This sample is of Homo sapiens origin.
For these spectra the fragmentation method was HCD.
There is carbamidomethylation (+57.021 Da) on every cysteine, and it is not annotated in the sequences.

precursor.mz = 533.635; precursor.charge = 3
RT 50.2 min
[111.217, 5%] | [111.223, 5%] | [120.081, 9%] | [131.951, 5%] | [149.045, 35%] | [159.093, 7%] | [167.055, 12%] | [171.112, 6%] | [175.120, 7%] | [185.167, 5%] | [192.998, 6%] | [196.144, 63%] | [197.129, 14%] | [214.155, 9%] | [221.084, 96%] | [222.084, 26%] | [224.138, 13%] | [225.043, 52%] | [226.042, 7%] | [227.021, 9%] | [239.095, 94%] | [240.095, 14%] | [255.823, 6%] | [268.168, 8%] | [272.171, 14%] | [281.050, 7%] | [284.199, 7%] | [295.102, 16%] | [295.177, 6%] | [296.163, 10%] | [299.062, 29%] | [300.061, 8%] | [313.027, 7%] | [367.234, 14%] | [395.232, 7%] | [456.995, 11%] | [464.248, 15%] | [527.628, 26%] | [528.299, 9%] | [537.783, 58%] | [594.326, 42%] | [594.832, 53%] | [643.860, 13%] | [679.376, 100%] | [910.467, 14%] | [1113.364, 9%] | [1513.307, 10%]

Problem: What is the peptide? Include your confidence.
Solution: QLAVLFAWNQRPR, 0.99

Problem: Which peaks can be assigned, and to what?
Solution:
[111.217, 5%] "unknown" | [111.223, 5%] "unknown" | [120.081, 9%] "immonium F" | [131.951, 5%] "unknown" | [149.045, 35%] "unknown" | [159.093, 7%] "immonium W" | [167.055, 12%] "unknown" | [171.112, 6%] "unknown" | [175.120, 7%] "y1" | [185.167, 5%] "unknown" | [192.998, 6%] "unknown" | [196.144, 63%] "unknown" | [197.129, 14%] "unknown" | [214.155, 9%] "a2" | [221.084, 96%] "unknown" | [222.084, 26%] "unknown" | [224.138, 13%] "b2-18" | [225.043, 52%] "unknown" | [226.042, 7%] "unknown" | [227.021, 9%] "unknown" | [239.095, 94%] "unknown" | [240.095, 14%] "unknown" | [255.823, 6%] "unknown" | [268.168, 8%] "unknown" | [272.171, 14%] "y2" | [281.050, 7%] "unknown" | [284.199, 7%] "LAV internal" | [295.102, 16%] "unknown" | [295.177, 6%] "b3-18" | [296.163, 10%] "b3-17" | [299.062, 29%] "unknown" | [300.061, 8%] "unknown" | [313.027, 7%] "unknown" | [367.234, 14%] "unknown" | [395.232, 7%] "b4-17" | [456.995, 11%] "unknown" | [464.248, 15%] "y7^2" | [527.628, 26%] "precursor-18^3" | [528.299, 9%] "unknown" | [537.783, 58%] "y8^2" | [594.326, 42%] "y9^2" | [594.832, 53%] "y9^2 13C" | [643.860, 13%] "y10^2" | [679.376, 100%] "y11^2" | [910.467, 14%] "y7-17" | [1113.364, 9%] "unknown" | [1513.307, 10%] "unknown"

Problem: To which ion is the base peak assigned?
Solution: m/z 679.376 is assigned as y11^2, that is, the last 11 residues (AVLFAWNQRPR), charge 2+.

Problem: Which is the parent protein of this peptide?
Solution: Cullin-5 (CUL5, Q93034), residues 599 to 611.